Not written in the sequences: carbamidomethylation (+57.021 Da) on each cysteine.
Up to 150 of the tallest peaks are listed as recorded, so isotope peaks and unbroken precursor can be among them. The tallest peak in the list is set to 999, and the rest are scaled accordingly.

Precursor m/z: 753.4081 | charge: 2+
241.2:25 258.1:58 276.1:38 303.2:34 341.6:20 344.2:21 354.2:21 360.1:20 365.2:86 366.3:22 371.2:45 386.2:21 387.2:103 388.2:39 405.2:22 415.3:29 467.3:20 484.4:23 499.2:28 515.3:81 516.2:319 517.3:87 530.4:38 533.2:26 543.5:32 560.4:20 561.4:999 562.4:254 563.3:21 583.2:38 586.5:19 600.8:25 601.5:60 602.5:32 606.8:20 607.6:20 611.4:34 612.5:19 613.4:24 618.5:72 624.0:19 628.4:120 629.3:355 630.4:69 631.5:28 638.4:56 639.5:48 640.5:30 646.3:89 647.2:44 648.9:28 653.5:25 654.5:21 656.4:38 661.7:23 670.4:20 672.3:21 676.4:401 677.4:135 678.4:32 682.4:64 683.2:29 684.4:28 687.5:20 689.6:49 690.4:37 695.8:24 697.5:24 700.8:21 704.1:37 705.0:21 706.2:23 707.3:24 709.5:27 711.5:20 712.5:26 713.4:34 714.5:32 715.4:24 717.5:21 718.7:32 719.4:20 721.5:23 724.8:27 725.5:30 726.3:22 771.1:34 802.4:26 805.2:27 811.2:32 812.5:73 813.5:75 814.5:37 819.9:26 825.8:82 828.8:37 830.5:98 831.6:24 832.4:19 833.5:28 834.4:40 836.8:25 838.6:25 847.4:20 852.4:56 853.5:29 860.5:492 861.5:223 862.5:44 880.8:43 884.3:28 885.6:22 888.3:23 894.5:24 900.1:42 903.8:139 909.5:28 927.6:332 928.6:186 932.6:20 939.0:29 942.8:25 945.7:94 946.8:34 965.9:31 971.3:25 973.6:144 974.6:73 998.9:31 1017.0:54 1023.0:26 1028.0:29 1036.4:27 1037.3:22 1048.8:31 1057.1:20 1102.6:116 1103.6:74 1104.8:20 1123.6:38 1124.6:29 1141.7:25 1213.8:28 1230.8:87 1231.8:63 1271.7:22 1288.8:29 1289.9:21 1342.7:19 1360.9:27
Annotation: 365.2 = y3 | 561.4 = y5 | 676.4 = y6 | 860.5 = y8 | 973.6 = y9 | 1102.6 = y10 | 1230.8 = y11 | 276.1 = b2 | 533.2 = b4 | 646.3 = b5 | 830.5 = b7 | 945.7 = b8 | 1141.7 = b10 | 1288.8 = b11 | 258.1 = b2-H2O | 386.2 = b3-H2O | 387.2 = b3-NH3 | 515.3 = b4-H2O | 516.2 = b4-NH3 | 628.4 = b5-H2O | 629.3 = b5-NH3 | 812.5 = b7-H2O | 813.5 = b7-NH3 | 927.6 = b8-H2O | 1342.7 = b12-NH3 | 366.3 = y3+i | 517.3 = b4-NH3+i | 562.4 = y5+i | 630.4 = b5-NH3+i | 647.2 = b5+i | 677.4 = y6+i | 814.5 = b7-NH3+i | 831.6 = b7+i | 861.5 = y8+i | 928.6 = b8-H2O+i | 946.8 = b8+i | 974.6 = y9+i | 1103.6 = y10+i | 1231.8 = y11+i | 1289.9 = b11+i
Proposed sequence: QFQELLADPVFAK
Confidence: good
Modified residues: none; Theoretical neutral mass: 1504.7926 Da; Bonds covered: 8 of 12; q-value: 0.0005; Protein: ABC3 transporter permease C-terminal domain-containing protein (mhp452, Q600K3); Protein positions: 1388-1400; Species: Mesomycoplasma hyopneumoniae; Measured neutral mass: 1504.802 Da; Order not shown by the fragments: Q1-F2, L6-A7, P9-V10, A12-K13

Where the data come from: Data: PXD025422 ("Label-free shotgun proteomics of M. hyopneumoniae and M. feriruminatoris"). The study covers Mesomycoplasma hyopneumoniae 232 and Mycoplasma feriruminatoris. Washed cell pellets lysed in urea or SDS (FASP) buffer, reduced, alkylated, digested with Lys-C then trypsin, C18 desalted; nanoLC C18 120 min gradient on LTQ-Orbitrap Velos Pro, positive DDA top-20 CID. Cleaved with trypsin. For these measurements the instrument was LTQ Orbitrap Velos and fragmentation was done by CID. Fragment masses are of low resolution, good to about 0.5 m/z.